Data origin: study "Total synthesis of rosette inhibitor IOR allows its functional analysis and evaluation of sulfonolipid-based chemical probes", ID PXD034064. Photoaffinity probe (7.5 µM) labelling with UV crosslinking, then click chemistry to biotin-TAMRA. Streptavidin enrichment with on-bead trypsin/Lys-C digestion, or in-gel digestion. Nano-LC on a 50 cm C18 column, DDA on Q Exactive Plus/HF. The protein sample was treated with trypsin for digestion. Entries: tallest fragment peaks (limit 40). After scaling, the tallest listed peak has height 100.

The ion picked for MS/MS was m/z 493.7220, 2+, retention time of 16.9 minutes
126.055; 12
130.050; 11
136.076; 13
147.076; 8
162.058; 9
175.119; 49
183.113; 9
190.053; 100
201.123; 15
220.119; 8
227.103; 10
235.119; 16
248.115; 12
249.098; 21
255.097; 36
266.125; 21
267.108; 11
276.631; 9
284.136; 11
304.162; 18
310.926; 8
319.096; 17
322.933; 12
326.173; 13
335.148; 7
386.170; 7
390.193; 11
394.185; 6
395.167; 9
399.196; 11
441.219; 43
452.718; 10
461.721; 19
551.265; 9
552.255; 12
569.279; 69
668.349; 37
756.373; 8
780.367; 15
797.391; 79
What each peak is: 175.119 [y1] | 304.162 [y2] | 441.219 [y3] | 569.279 [y4] | 668.349 [y5] | 797.391 [y6] | 399.196 [y6^2+] | 190.053 [b1] | 319.096 [b2] | 551.265 [y4-H2O] | 552.255 [y4-NH3] | 276.631 [y4-NH3^2+] | 780.367 [y6-NH3] | 390.193 [y6-H2O^2+] | 255.097 [b2-CH4SO] | 162.058 [a1] | 461.721 [precursor-CH4SO^2+] | 249.098 [int(HE-H2O)] | 266.125 [int(QH)] | 267.108 [int(HE)] | 395.167 [int(QHE)]
Ranking:
* [Acetyl]-M[Oxidation]EVQHER [high, 99%]
PTMs: acetylation on the N-terminus and oxidation on M1 | Chemical formula: C39H63N13O15S | Calculated monoisotopic mass: 985.4287 Da | Mass error: +0.7 ppm | Explained intensity: 75% | Bond coverage: 6 of 6 | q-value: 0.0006 | Protein match: Small ribosomal subunit protein uS17 (PTSG_11681, F2TY99) | Species: Salpingoeca rosetta | Neutral mass: 985.429 Da